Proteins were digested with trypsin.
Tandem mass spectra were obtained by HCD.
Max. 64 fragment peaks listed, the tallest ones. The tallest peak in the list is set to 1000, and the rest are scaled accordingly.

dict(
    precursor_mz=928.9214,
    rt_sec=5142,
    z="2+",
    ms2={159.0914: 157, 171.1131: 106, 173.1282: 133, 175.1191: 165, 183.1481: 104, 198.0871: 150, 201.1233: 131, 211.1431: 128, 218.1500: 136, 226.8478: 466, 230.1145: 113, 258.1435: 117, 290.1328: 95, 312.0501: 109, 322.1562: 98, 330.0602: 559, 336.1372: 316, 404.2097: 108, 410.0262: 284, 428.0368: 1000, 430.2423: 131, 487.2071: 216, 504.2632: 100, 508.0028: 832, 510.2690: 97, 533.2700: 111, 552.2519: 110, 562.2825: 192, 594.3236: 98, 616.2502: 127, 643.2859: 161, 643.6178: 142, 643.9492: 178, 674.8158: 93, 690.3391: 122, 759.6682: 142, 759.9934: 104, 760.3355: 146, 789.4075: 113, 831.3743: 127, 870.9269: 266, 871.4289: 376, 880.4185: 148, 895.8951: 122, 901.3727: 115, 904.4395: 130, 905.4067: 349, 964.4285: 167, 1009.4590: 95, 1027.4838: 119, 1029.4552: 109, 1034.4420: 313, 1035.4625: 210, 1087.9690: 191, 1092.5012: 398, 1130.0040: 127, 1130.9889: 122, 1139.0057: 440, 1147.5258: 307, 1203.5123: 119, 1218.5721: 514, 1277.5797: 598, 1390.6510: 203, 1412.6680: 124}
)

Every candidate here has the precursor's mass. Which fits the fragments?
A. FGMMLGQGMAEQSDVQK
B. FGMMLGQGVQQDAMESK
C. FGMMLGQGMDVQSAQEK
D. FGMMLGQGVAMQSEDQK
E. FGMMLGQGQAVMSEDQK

C: FGMMLGQGMDVQSAQEK.

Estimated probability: 99%
Matched peaks:
258.1435,y2-H2O
336.1372,b3
404.2097,y3
562.2825,y5
690.3391,y6
789.4075,y7
904.4395,y8
1035.4625,y9
1092.5012,y10
1203.5123,y11-NH3
1277.5797,y12
1390.6510,y13